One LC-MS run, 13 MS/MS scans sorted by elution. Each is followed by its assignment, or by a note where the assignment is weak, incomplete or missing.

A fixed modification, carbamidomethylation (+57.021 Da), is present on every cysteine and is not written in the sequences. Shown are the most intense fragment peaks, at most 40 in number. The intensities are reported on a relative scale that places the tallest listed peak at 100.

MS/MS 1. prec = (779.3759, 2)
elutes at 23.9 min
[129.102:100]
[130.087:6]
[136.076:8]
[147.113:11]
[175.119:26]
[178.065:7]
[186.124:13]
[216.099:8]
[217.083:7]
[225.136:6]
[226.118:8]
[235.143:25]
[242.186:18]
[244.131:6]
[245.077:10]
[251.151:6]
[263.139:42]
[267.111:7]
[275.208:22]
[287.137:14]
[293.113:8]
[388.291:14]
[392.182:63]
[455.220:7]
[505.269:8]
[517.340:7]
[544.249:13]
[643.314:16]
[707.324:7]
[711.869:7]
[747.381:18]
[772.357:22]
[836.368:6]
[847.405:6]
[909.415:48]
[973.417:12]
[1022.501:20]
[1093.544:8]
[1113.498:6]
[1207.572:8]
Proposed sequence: GKTNALHEVGM(+15.99)NDR (0.90)
Calculated monoisotopic mass: 1556.7365 Da | Explained intensity: 30% | Bonds covered: 3 of 13 | Measured neutral mass: 1556.737 Da | Order not fixed by the main ion series: G1-K2, T3-L6, H7-D13
Marked peaks: 175.119 is y1 | 973.417 is y8 | 186.124 is b2 | 544.249 is y5-CH4SO | 643.314 is y6-CH4SO | 772.357 is y7-CH4SO | 909.415 is y8-CH4SO | 1022.501 is y9-CH4SO | 1093.544 is y10-CH4SO | 747.381 is p-CH4SO²⁺

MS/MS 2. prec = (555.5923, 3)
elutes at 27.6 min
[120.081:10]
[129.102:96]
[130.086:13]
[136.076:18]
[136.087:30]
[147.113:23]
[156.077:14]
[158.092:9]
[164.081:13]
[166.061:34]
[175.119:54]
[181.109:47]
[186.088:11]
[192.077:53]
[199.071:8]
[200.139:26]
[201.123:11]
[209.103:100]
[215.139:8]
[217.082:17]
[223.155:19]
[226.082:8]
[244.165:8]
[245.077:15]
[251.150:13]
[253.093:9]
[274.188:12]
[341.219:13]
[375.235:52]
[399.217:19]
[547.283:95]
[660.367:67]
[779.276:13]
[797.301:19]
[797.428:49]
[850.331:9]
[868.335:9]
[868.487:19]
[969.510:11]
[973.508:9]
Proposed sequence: AHDEENTAHIGDTVR (0.99)
Calculated monoisotopic mass: 1663.7550 Da | Explained intensity: 61% | Bonds covered: 9 of 14 | Measured neutral mass: 1663.755 Da | Order not fixed by the main ion series: A1-H2, D3-N6, G11-D12
Marked peaks: 175.119 is y1 | 274.188 is y2 | 375.235 is y3 | 547.283 is y5 | 660.367 is y6 | 797.428 is y7 | 399.217 is y7²⁺ | 969.510 is y9 | 209.103 is b2 | 797.301 is b7 | 868.335 is b8 | 158.092 is y1-NH3 | 850.331 is b8-H2O | 181.109 is a2 | 199.071 is internal DT-H2O | 201.123 is internal TV | 217.082 is internal DT | 223.155 is internal HI-CO | 245.077 is internal DE | 251.150 is internal HI | 253.093 is internal HD

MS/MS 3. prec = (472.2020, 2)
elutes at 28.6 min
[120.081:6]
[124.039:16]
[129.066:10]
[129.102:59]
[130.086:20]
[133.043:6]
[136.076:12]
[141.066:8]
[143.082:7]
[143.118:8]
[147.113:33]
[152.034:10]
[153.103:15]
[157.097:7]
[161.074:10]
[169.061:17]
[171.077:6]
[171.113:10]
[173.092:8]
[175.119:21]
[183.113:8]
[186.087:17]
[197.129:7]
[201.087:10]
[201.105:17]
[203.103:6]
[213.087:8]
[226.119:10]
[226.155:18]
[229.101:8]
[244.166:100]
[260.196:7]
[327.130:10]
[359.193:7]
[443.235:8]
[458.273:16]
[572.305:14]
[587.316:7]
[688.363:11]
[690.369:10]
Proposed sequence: ACEICYK (0.60)
Measured neutral mass: 942.389 Da
Marked peaks: 147.113 is y1 | 129.102 is y1-H2O | 130.086 is y1-NH3 | 133.043 is Imm-C(cam) | 136.076 is Imm-Y

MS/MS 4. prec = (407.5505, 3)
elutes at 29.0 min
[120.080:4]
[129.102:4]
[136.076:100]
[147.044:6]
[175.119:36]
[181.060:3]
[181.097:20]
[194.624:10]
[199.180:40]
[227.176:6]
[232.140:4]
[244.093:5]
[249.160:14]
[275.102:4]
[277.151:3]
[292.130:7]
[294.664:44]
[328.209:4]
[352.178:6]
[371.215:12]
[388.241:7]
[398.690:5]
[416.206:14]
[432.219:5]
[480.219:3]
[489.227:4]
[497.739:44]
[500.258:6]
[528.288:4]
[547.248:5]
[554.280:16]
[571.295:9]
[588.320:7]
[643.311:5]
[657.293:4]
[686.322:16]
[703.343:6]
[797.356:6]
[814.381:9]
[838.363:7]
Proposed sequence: ILYQDAEGRR (0.99)
Calculated monoisotopic mass: 1219.6309 Da | Explained intensity: 78% | Bonds covered: 7 of 9 | Measured neutral mass: 1219.630 Da | Order not fixed by the main ion series: A6-E7, G8-R9
Marked peaks: 175.119 is y1 | 388.241 is y3 | 194.624 is y3²⁺ | 588.320 is y5 | 294.664 is y5²⁺ | 703.343 is y6 | 352.178 is y6²⁺ | 416.206 is y7²⁺ | 497.739 is y8²⁺ | 554.280 is y9²⁺ | 227.176 is b2 | 371.215 is y3-NH3 | 500.258 is y4-NH3 | 571.295 is y5-NH3 | 686.322 is y6-NH3 | 814.381 is y7-NH3 | 489.227 is y8-NH3²⁺ | 199.180 is a2 | 244.093 is internal QD | 292.130 is internal YQ | 136.076 is Imm-Y

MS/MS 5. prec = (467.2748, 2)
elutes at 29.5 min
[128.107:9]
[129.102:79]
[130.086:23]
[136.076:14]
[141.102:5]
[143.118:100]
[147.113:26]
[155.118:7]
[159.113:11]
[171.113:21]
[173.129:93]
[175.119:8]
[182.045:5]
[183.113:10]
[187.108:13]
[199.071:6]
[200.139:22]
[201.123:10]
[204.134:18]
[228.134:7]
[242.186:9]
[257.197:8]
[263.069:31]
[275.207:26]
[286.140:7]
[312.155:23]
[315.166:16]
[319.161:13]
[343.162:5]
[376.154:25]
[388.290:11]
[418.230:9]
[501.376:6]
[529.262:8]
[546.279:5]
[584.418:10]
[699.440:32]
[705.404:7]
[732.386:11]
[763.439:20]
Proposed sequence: AVDM(+15.99)LIKK (0.99)
Calculated monoisotopic mass: 932.5365 Da | Explained intensity: 50% | Bonds covered: 6 of 7 | Measured neutral mass: 932.535 Da | Order not fixed by the main ion series: A1-V2
Marked peaks: 147.113 is y1 | 275.207 is y2 | 388.290 is y3 | 501.376 is y4 | 763.439 is y6 | 171.113 is b2 | 286.140 is b3 | 129.102 is y1-H2O | 130.086 is y1-NH3 | 257.197 is y2-H2O | 699.440 is y6-CH4SO | 143.118 is a2 | 376.154 is internal DM(+15.99)L

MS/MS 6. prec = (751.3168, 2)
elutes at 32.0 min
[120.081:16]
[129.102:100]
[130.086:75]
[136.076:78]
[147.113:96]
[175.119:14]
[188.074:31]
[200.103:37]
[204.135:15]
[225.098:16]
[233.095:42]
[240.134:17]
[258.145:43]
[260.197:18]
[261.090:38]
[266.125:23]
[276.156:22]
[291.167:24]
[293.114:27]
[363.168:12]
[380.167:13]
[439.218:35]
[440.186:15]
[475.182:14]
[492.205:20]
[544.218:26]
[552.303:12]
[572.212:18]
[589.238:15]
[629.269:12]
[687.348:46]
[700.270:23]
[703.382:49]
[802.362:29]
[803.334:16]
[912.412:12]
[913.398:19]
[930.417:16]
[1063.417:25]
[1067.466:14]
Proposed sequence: MESSHQFTDYEK (0.99)
Calculated monoisotopic mass: 1500.6191 Da | Explained intensity: 71% | Bonds covered: 7 of 11 | Measured neutral mass: 1500.619 Da | Order not fixed by the main ion series: M1-E2, F7-D9
Marked peaks: 147.113 is y1 | 276.156 is y2 | 439.218 is y3 | 802.362 is y6 | 930.417 is y7 | 1067.466 is y8 | 261.090 is b2 | 572.212 is b5 | 700.270 is b6 | 1063.417 is b9 | 129.102 is y1-H2O | 130.086 is y1-NH3 | 258.145 is y2-H2O | 912.412 is y7-H2O | 913.398 is y7-NH3 | 233.095 is a2 | 544.218 is a5 | 225.098 is internal SH | 266.125 is internal HQ | 293.114 is internal YE | 440.186 is internal SSHQ | 492.205 is internal QFTD | 120.081 is Imm-F | 136.076 is Imm-Y

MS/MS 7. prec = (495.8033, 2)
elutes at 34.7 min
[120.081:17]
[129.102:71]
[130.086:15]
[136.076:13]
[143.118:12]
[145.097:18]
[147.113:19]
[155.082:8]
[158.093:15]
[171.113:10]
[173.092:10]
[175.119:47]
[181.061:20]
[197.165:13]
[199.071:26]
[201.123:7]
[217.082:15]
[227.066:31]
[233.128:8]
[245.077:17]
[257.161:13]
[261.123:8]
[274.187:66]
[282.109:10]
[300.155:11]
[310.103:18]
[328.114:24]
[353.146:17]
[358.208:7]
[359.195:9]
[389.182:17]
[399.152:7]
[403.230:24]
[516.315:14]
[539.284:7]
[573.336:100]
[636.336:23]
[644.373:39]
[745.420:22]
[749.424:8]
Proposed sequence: KLLPYQTK (0.90)
Calculated monoisotopic mass: 989.5910 Da | Explained intensity: 20% | Bonds covered: 4 of 7 | Measured neutral mass: 989.592 Da | Order not fixed by the main ion series: K1-L2, Y5-T7
Marked peaks: 147.113 is y1 | 539.284 is y4 | 636.336 is y5 | 749.424 is y6 | 129.102 is y1-H2O | 130.086 is y1-NH3 | 358.208 is y3-H2O | 359.195 is y3-NH3 | 136.076 is Imm-Y

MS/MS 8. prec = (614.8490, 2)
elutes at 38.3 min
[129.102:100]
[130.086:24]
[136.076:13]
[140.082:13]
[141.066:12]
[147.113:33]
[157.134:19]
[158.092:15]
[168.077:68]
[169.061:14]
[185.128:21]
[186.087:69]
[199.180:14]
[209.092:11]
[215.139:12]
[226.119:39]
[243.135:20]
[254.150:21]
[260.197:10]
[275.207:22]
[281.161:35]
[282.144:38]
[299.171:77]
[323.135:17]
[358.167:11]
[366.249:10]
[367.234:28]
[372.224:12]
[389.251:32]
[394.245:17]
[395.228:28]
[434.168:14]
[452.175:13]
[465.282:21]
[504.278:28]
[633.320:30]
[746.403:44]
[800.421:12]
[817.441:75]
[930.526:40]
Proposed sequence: QGIIALEDNKK (0.99)
Calculated monoisotopic mass: 1227.6823 Da | Explained intensity: 80% | Bonds covered: 9 of 10 | Measured neutral mass: 1227.683 Da | Order not fixed by the main ion series: Q1-G2
Marked peaks: 147.113 is y1 | 275.207 is y2 | 389.251 is y3 | 504.278 is y4 | 633.320 is y5 | 746.403 is y6 | 817.441 is y7 | 930.526 is y8 | 186.087 is b2 | 299.171 is b3 | 129.102 is y1-H2O | 130.086 is y1-NH3 | 372.224 is y3-NH3 | 800.421 is y7-NH3 | 168.077 is b2-H2O | 169.061 is b2-NH3 | 281.161 is b3-H2O | 282.144 is b3-NH3 | 394.245 is b4-H2O | 395.228 is b4-NH3 | 465.282 is b5-H2O | 158.092 is a2 | 157.134 is internal IA-CO | 185.128 is internal IA | 215.139 is internal LE-CO | 243.135 is internal LE

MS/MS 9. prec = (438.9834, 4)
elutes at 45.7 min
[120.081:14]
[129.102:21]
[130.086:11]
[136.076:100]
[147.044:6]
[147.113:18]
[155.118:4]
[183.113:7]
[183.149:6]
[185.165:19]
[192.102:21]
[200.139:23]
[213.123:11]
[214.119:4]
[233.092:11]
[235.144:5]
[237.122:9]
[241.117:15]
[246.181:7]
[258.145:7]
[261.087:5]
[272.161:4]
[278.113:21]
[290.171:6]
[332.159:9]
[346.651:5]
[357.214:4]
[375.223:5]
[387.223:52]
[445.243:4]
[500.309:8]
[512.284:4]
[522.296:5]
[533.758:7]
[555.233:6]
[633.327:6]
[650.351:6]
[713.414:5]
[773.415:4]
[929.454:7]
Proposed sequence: IVYTPLHGTGAMHVEK (0.90)
Calculated monoisotopic mass: 1751.9029 Da | Explained intensity: 41% | Bonds covered: 5 of 15 | Measured neutral mass: 1751.904 Da | Order not fixed by the main ion series: I1-L6, G8-M12, V14-E15
Marked peaks: 147.113 is y1 | 375.223 is y3 | 512.284 is y4 | 929.454 is y9 | 533.758 is y10²⁺ | 129.102 is y1-H2O | 130.086 is y1-NH3 | 258.145 is y2-H2O | 357.214 is y3-H2O | 185.165 is a2 | 136.076 is Imm-Y

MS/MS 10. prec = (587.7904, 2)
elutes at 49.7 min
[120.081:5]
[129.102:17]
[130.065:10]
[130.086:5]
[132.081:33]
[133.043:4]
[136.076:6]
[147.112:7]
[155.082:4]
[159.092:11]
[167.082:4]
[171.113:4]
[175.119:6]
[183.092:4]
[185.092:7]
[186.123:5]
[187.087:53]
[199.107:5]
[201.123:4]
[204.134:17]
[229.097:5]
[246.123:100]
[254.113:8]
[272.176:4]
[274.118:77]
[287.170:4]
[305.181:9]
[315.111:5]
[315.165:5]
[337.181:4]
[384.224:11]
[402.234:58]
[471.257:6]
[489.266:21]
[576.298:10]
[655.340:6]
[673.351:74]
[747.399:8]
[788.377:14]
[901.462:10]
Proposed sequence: SWIDPSSPTGK (0.99)
Calculated monoisotopic mass: 1173.5666 Da | Explained intensity: 75% | Bonds covered: 9 of 10 | Measured neutral mass: 1173.566 Da | Order not fixed by the main ion series: S1-W2
Marked peaks: 147.112 is y1 | 204.134 is y2 | 305.181 is y3 | 402.234 is y4 | 489.266 is y5 | 576.298 is y6 | 673.351 is y7 | 337.181 is y7²⁺ | 788.377 is y8 | 901.462 is y9 | 274.118 is b2 | 129.102 is y1-H2O | 130.086 is y1-NH3 | 186.123 is y2-H2O | 287.170 is y3-H2O | 384.224 is y4-H2O | 471.257 is y5-H2O | 655.340 is y7-H2O | 246.123 is a2 | 167.082 is internal PS-H2O | 171.113 is internal PT-CO | 185.092 is internal PS | 199.107 is internal PT | 159.092 is Imm-W

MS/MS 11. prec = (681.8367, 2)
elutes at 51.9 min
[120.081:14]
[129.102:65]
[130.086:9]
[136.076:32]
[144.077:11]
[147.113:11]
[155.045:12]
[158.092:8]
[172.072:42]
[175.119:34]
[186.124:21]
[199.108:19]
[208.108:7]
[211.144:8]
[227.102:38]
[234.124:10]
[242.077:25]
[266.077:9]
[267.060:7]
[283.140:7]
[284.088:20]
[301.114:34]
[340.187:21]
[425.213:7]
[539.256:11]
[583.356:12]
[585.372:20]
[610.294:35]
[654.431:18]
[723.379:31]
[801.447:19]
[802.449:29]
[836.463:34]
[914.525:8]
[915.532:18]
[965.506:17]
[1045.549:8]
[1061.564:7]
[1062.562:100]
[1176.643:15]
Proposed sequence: NGEPELLANSYR (0.99)
Calculated monoisotopic mass: 1361.6575 Da | Explained intensity: 59% | Bonds covered: 9 of 11 | Measured neutral mass: 1361.659 Da | Order not fixed by the main ion series: N1-G2, S10-Y11
Marked peaks: 175.119 is y1 | 425.213 is y3 | 539.256 is y4 | 610.294 is y5 | 723.379 is y6 | 836.463 is y7 | 965.506 is y8 | 1062.562 is y9 | 172.072 is b2 | 301.114 is b3 | 158.092 is y1-NH3 | 155.045 is b2-NH3 | 284.088 is b3-NH3 | 144.077 is a2 | 199.108 is internal EP-CO | 227.102 is internal EP | 340.187 is internal PEL | 136.076 is Imm-Y

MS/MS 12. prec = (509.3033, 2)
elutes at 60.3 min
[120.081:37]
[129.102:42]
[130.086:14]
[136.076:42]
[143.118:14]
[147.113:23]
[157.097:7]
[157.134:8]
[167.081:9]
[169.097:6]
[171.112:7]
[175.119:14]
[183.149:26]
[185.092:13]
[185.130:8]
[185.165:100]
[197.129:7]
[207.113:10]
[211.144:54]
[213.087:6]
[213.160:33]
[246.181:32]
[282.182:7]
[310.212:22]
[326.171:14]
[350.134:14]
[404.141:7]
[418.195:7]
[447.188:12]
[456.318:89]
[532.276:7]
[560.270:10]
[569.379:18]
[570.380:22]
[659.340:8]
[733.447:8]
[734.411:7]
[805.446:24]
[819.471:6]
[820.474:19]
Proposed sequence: VLAYDPLVK (0.99)
Calculated monoisotopic mass: 1016.5906 Da | Explained intensity: 73% | Bonds covered: 6 of 8 | Measured neutral mass: 1016.592 Da | Order not fixed by the main ion series: V1-L2, Y4-D5
Marked peaks: 147.113 is y1 | 246.181 is y2 | 456.318 is y4 | 734.411 is y6 | 805.446 is y7 | 213.160 is b2 | 659.340 is b6 | 129.102 is y1-H2O | 130.086 is y1-NH3 | 185.165 is a2 | 157.134 is internal LA-CO | 183.149 is internal PL-CO | 185.092 is internal DP-CO | 185.130 is internal LA | 211.144 is internal PL | 213.087 is internal DP | 310.212 is internal PLV | 326.171 is internal DPL | 350.134 is internal AYD | 447.188 is internal AYDP | 136.076 is Imm-Y

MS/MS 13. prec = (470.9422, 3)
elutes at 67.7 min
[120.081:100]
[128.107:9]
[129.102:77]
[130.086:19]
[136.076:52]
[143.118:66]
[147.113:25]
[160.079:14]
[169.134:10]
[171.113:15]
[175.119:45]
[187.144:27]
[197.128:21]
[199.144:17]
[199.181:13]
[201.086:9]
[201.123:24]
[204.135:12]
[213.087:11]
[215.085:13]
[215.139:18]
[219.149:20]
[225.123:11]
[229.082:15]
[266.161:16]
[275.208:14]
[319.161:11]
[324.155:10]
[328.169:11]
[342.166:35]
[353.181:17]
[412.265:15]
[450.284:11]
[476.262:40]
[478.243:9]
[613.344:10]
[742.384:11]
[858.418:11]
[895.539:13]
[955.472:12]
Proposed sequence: GLMTLLQEIHKK (0.90)
Calculated monoisotopic mass: 1409.8065 Da | Explained intensity: 27% | Bonds covered: 5 of 11 | Measured neutral mass: 1409.805 Da | Order not fixed by the main ion series: G1-L2, M3-L5, L6-I9
Marked peaks: 147.113 is y1 | 275.208 is y2 | 412.265 is y3 | 895.539 is y7 | 171.113 is b2 | 129.102 is y1-H2O | 130.086 is y1-NH3 | 143.118 is a2

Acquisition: The sample originates from Treponema denticola ATCC 35405. The sample: strain: ATCC 35405. Enzymatic digestion was performed using trypsin. Acquisition was done on Q Exactive.